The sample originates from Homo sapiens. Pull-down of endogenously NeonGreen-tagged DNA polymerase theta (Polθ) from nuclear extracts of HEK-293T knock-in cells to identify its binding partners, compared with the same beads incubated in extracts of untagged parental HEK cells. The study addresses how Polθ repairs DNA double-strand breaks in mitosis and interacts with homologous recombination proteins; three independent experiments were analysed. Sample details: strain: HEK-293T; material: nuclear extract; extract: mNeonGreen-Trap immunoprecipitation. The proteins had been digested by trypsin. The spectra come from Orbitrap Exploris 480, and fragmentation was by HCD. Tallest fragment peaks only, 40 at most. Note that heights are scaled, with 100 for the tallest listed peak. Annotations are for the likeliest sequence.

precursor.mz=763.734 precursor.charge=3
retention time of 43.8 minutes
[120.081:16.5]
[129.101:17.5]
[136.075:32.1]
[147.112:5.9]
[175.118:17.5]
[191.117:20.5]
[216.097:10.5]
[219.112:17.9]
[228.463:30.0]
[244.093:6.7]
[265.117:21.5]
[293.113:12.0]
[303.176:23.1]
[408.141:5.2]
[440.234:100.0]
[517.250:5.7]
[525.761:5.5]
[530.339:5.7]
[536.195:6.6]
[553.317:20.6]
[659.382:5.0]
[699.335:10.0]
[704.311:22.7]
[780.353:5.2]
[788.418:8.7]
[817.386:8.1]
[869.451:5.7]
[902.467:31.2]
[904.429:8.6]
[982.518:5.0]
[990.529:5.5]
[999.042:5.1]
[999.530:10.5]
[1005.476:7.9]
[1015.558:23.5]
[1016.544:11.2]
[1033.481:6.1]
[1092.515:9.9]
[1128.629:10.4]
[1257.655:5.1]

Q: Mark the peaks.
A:
y1-H2O: 129.101
imm Y: 136.075
y1: 147.112
a2: 265.117
b2: 293.113
b3: 408.141
b8²⁺: 517.250
y4: 530.339
b4: 536.195
y5: 659.382
y6: 788.418
y7: 902.467
y16-NH3²⁺: 990.529
y16²⁺: 999.042
y8: 1015.558
y9: 1128.629

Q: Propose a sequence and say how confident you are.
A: YEDQLKQQQLLNEENLRK
Match confidence: confident
Alternatives: none close

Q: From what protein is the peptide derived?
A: ATPase family AAA domain-containing protein 3A (ATAD3A, Q9NVI7), residues 141 to 158 (not unique: other genes encoding it, 1).

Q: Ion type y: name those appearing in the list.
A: y1, y4, y5, y6, y7, y8, y9 and y16.